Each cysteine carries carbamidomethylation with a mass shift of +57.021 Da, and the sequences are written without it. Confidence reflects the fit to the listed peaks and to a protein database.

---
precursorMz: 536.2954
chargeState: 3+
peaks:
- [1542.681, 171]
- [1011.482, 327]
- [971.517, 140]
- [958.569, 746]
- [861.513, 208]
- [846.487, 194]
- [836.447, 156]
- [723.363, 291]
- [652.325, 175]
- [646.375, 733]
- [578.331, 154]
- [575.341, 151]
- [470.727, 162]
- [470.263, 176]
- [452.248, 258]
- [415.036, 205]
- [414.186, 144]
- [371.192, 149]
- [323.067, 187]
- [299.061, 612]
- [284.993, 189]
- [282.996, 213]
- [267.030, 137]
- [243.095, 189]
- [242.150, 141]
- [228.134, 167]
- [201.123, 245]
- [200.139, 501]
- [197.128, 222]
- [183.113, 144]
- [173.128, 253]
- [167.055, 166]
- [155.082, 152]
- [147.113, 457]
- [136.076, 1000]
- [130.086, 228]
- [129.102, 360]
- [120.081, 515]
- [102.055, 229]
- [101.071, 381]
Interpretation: QLEVYQSIADLTVK [0.99]
Chemical formula: C72H119N17O24
Calculated mass: 1605.8614 Da
Error: +1.9 ppm
Explained intensity: 40%
Bond coverage: 7 of 13
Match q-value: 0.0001
Organism: Danio rerio
Stretches of unproven order: Q1-L2, Y5-Q6, S7-I8, D10-V13
Identified fragments: 136.076 (Y immonium), 646.375 (y(6)), 147.113 (y(1)), 101.071 (a(1)), 129.102 (y(1)-H2O), 452.248 (b(4)-H2O), 102.055 (E immonium), 130.086 (y(1)-NH3), 846.487 (y(8)), 470.263 (b(4)), 575.341 (y(5)), 371.192 (b(3)), 242.150 (b(2))

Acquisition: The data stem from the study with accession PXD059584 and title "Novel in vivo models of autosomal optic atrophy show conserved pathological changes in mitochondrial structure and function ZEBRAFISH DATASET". The sample was taken from Danio rerio. The study tests how loss of Opa1, the gene behind autosomal optic atrophy, affects mitochondrial proteins in vivo, using zebrafish opa1 crispant larvae. Heads of opa1 crispant and buffer-injected control larvae at about 123 hours post fertilisation were compared by label-free proteomics. The sample: material: larval heads. Digestion protease: trypsin. Tandem mass spectra were obtained on Q Exactive. Charge deconvolution was applied to those fragments whose charge was readable.